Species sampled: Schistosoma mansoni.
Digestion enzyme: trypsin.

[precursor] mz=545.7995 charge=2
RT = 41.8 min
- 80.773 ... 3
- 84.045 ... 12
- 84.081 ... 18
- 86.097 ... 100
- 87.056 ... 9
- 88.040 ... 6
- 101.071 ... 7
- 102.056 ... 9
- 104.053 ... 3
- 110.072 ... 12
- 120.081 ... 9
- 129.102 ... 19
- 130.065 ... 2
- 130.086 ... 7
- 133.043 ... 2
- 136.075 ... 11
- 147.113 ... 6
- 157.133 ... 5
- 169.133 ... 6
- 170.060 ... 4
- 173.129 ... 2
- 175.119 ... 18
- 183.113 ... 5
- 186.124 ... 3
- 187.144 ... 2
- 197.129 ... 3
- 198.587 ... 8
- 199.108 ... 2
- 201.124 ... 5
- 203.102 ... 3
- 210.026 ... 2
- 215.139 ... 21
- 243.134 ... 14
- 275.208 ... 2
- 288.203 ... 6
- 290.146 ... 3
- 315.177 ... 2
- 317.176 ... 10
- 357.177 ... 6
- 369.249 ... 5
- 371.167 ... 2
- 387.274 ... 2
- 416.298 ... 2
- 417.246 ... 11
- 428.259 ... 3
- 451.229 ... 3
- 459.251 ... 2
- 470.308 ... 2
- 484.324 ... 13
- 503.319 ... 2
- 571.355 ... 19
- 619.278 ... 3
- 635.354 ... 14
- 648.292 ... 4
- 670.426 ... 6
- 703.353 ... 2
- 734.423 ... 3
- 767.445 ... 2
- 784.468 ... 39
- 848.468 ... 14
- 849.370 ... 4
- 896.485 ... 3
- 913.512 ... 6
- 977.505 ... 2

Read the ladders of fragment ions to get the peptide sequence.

Precursor: m/z 545.7995; charge: 2+; neutral mass: 1089.584 Da.

The y ions, taken from the C-terminus, build up from water plus a proton (19.018):
y1 175.119: +156.101 = R
y2 288.203: +113.084 = L/I
y3 387.274: +99.071 = V
y5 635.354: +248.080 = perhaps M(+15.99) + T (order unknown)
y6 734.423: +99.069 = V
y7 848.468: +114.045 = N
y8 977.505: +129.037 = E
Going from the last y ion to the whole peptide (MH+): 113.09 = L/I

Reading from the N-terminal end, the b series starts at a proton (1.007):
b2 243.134: +242.127 = perhaps E + L/I, or K + N (order unknown)
b3 357.177: +114.043 = N

Sequence with mass gaps: LENV[gap 248.080]VLR. Each L may be isoleucine.

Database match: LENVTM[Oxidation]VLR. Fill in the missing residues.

- TM[Oxidation]: calculated 248.083, observed 248.080
Peptide mass: 1089.585 Da (calculated).

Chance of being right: 99%
Fragment annotation:
* 175.119 = y1
* 288.203 = y2
* 387.274 = y3
* 635.354 = y5
* 734.423 = y6
* 848.468 = y7
* 977.505 = y8
* 243.134 = b2
* 357.177 = b3
* 470.308 = y4-CH4SO
* 571.355 = y5-CH4SO
* 670.426 = y6-CH4SO
* 784.468 = y7-CH4SO
* 913.512 = y8-CH4SO
* 215.139 = a2
* 84.045 = immonium E-H2O
* 86.097 = immonium L/I
* 87.056 = immonium N
* 102.056 = immonium E
* 104.053 = immonium M